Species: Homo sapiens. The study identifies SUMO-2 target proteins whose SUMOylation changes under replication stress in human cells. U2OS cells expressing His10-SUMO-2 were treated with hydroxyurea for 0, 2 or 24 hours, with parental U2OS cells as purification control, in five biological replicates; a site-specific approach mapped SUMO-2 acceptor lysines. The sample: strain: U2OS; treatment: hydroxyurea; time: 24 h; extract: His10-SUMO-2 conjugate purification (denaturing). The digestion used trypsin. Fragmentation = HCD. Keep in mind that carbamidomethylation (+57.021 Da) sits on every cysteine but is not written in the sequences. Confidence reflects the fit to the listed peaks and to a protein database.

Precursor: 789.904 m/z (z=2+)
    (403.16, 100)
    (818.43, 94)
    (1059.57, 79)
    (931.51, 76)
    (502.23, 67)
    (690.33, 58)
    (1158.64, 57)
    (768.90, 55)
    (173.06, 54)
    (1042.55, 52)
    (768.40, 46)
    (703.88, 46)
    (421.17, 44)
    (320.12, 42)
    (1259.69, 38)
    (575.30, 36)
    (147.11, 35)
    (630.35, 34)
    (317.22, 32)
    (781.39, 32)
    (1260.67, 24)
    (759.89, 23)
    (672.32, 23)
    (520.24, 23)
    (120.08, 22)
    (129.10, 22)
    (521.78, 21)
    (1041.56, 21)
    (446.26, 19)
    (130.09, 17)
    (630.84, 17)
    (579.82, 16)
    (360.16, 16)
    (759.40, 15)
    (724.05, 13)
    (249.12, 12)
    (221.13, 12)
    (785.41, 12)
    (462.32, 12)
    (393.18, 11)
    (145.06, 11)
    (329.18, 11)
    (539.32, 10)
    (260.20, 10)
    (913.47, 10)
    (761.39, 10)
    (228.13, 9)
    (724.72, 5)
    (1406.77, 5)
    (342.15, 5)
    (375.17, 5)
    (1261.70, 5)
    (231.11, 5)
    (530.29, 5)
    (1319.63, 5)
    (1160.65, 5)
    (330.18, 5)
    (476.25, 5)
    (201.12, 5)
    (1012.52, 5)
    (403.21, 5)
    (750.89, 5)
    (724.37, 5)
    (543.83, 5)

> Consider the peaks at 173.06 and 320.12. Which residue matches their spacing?
Difference 147.06, in line with phenylalanine (F) (residue mass 147.07).

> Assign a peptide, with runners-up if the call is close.
[Carbamyl]-EFTVQIKDEEGLK (almost certain, 99%)

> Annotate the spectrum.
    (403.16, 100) b3-H2O
    (818.43, 94) y7
    (1059.57, 79) y9
    (931.51, 76) y8
    (502.23, 67) b4-H2O
    (690.33, 58) y6
    (1158.64, 57) y10
    (768.90, 55) ?
    (173.06, 54) b1
    (1042.55, 52) y9-NH3
    (768.40, 46) ?
    (703.88, 46) y12 2+
    (421.17, 44) b3
    (320.12, 42) b2
    (1259.69, 38) y11
    (575.30, 36) y5
    (147.11, 35) y1
    (630.35, 34) y11 2+
    (317.22, 32) y3
    (781.39, 32) precursor-NH3 2+
    (1260.67, 24) ?
    (759.89, 23) ?
    (672.32, 23) y6-H2O
    (520.24, 23) b4
    (120.08, 22) immonium F
    (129.10, 22) y1-H2O
    (521.78, 21) y9-NH3 2+
    (1041.56, 21) y9-H2O
    (446.26, 19) y4
    (130.09, 17) y1-NH3
    (630.84, 17) ?
    (579.82, 16) y10 2+
    (360.16, 16) ?
    (759.40, 15) ?
    (724.05, 13) ?
    (249.12, 12) internal FT
    (221.13, 12) internal FT-CO
    (785.41, 12) ?
    (462.32, 12) ?
    (393.18, 11) a3
    (145.06, 11) a1
    (329.18, 11) internal TVQ
    (539.32, 10) ?
    (260.20, 10) y2
    (913.47, 10) ?
    (761.39, 10) b6
    (228.13, 9) internal VQ
    (724.72, 5) ?
    (1406.77, 5) ?
    (342.15, 5) ?
    (375.17, 5) ?
    (1261.70, 5) ?
    (231.11, 5) internal FT-H2O
    (530.29, 5) y9 2+
    (1319.63, 5) ?
    (1160.65, 5) ?
    (330.18, 5) ?
    (476.25, 5) internal FTVQ
    (201.12, 5) internal TV
    (1012.52, 5) ?
    (403.21, 5) ?
    (750.89, 5) ?
    (724.37, 5) ?
    (543.83, 5) ?

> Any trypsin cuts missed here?
1, located after K7.

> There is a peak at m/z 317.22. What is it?
Assignment for m/z 317.22: y3, i.e. the last 3 residues (GLK), charge 1+.

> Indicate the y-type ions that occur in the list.
y1, y2, y3, y4, y5, y6, y7, y8, y9, y10, y11 and y12.